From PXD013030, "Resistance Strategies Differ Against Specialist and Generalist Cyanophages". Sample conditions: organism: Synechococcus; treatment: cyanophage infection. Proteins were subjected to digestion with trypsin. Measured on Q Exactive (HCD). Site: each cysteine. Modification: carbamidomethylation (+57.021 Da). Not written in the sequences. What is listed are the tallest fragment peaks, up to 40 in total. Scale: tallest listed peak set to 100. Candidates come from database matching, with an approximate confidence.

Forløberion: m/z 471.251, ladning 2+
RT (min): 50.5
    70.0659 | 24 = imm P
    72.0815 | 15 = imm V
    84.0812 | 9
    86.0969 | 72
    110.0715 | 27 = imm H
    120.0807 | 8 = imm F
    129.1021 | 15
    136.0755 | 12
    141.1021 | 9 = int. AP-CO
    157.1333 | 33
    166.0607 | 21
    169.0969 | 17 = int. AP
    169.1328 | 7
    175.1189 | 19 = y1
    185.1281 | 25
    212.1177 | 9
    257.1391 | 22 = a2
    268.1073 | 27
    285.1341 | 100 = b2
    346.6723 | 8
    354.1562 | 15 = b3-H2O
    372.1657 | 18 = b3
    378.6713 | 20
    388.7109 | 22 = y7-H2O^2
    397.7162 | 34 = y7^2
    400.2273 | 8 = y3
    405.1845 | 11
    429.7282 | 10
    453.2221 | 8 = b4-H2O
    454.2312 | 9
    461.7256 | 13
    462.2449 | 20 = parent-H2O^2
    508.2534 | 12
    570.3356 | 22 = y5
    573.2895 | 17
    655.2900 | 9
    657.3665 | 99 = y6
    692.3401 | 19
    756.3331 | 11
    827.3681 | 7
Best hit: FHSVAPQR (firm)
Chemical formula: C42H64N14O11
Monoisotopic mass: 940.4879 Da
Share of listed intensity explained: 56%
Observed mass: 940.487 Da
Residues whose order the peaks leave open: V4-A5, P6-Q7